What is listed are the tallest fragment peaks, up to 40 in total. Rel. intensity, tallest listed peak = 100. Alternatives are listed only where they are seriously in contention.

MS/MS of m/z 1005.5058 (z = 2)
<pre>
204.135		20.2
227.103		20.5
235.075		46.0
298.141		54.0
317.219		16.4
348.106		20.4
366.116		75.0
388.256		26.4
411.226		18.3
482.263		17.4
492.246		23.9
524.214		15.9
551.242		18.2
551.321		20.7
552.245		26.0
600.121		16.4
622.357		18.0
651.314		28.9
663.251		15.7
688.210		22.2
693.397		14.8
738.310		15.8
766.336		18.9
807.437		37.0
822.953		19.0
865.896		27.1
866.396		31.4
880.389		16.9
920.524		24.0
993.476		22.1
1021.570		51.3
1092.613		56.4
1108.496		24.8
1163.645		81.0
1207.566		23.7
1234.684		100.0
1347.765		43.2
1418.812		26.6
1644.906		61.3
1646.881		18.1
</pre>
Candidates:
1. M[Oxidation]SMPEALAAATINAAYALGK, probability 0.85
2. MSM[Oxidation]PEALAAATINAAYALGK, probability 0.15
Modified residues: oxidation on M1
Mass error: +0.4 ppm
Bond coverage: 16 of 19
Protein: Probable imidazolonepropionase (AMDHD1, Q96NU7)
Protein positions: 357-376
Order taken from the database: M1-S2, P4-E5, G19-K20
Matched peaks for the leading candidate:
<pre>
204.135		20.2 y2
227.103		20.5 int. PE
235.075		46.0 b2
298.141		54.0 int. PEA
317.219		16.4 y3
348.106		20.4 b3-H2O
366.116		75.0 b3
388.256		26.4 y4
411.226		18.3 int. PEAL
482.263		17.4 int. PEALA
492.246		23.9 ?
524.214		15.9 ?
551.242		18.2 ?
551.321		20.7 y5
552.245		26.0 ?
600.121		16.4 ?
622.357		18.0 y6
651.314		28.9 ?
663.251		15.7 b6
688.210		22.2 ?
693.397		14.8 y7
738.310		15.8 ?
766.336		18.9 ?
807.437		37.0 y8
822.953		19.0 y17++
865.896		27.1 ?
866.396		31.4 ?
880.389		16.9 ?
920.524		24.0 y9
993.476		22.1 ?
1021.570		51.3 y10
1092.613		56.4 y11
1108.496		24.8 ?
1163.645		81.0 y12
1207.566		23.7 ?
1234.684		100.0 y13
1347.765		43.2 y14
1418.812		26.6 y15
1644.906		61.3 y17
1646.881		18.1 ?
</pre>

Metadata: The sample material stems from Homo sapiens. Digestion was done with trypsin. MS2 fragmentation method: HCD.